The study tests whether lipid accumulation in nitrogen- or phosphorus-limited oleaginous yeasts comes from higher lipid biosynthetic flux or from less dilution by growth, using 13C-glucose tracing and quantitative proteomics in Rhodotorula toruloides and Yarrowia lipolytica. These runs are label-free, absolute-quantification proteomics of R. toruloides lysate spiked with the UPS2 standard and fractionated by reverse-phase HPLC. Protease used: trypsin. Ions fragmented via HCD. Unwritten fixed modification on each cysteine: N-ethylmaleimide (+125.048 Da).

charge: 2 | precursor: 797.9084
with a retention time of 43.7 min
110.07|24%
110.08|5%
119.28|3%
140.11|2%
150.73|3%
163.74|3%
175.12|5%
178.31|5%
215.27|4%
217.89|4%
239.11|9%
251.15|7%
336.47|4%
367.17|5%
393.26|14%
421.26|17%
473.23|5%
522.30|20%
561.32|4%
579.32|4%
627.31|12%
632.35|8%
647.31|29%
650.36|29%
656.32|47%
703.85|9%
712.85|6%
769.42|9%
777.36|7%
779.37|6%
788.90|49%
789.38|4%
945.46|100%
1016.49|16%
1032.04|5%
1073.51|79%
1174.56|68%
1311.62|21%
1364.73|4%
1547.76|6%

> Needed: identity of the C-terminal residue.
Arginine (R)

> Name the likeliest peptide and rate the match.
GIIHTGAPAGGMNAATR [confident, 99%]

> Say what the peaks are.
immonium H (110.07); y1 (175.12); int(HT) (239.11); int(IH) (251.15); int(HTGA) (367.17); a4 (393.26); b4 (421.26); y10²⁺ (473.23); b5 (522.30); b6-H2O (561.32); b6 (579.32); b7-H2O (632.35); y14-H2O²⁺ (647.31); b7 (650.36); y14²⁺ (656.32); y15-H2O²⁺ (703.85); y15²⁺ (712.85); y8 (777.36); precursor-H2O²⁺ (788.90); y10 (945.46); y11 (1016.49); y12 (1073.51); y13 (1174.56); y14 (1311.62)

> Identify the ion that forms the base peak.
m/z 945.46 represents y10, namely the last 10 residues (PAGGMNAATR), charge 1+.

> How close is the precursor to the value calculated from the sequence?
We calculate m/z 797.9096, so the error is -1.4 ppm.